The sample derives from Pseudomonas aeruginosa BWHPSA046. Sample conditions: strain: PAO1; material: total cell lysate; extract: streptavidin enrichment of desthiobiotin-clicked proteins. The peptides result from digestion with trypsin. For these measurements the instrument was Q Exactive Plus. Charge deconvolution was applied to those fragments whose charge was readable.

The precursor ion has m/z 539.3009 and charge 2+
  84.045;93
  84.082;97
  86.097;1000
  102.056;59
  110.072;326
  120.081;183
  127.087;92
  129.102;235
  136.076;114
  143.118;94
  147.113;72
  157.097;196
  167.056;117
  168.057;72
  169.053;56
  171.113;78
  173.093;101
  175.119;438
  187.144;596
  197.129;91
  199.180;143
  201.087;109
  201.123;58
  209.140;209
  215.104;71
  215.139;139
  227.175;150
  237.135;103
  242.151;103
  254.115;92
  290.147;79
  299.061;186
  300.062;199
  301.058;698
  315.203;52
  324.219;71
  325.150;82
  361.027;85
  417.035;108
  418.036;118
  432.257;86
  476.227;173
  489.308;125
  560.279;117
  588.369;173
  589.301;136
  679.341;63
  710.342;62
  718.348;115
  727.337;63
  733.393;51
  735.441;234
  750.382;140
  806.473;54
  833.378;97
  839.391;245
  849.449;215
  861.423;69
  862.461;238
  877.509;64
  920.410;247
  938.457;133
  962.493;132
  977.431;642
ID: EAAAFVSGVVK
P(correct): 0.90
Close rivals: none
Modified residues: none | Molecular formula: C49H80N12O15 | Calculated mass: 1076.5866 Da | Error: +0.6 ppm | From protein: DNA topoisomerase 4 subunit B (parE, Q9HUJ8) | Species: Pseudomonas aeruginosa | Measured neutral mass: 1076.587 Da | Residues whose order the peaks leave open: E1-A2, S7-V10
Peaks accounted for: 84.045 (E-H2O immonium) | 84.082 (K-NH3 immonium) | 102.056 (a1) | 120.081 (F immonium) | 129.102 (y1-H2O) | 147.113 (y1) | 173.093 (a2) | 201.087 (b2) | 254.115 (b3-H2O) | 325.150 (b4-H2O) | 489.308 (y5) | 588.369 (y6) | 589.301 (b6) | 735.441 (y7) | 806.473 (y8) | 877.509 (y9)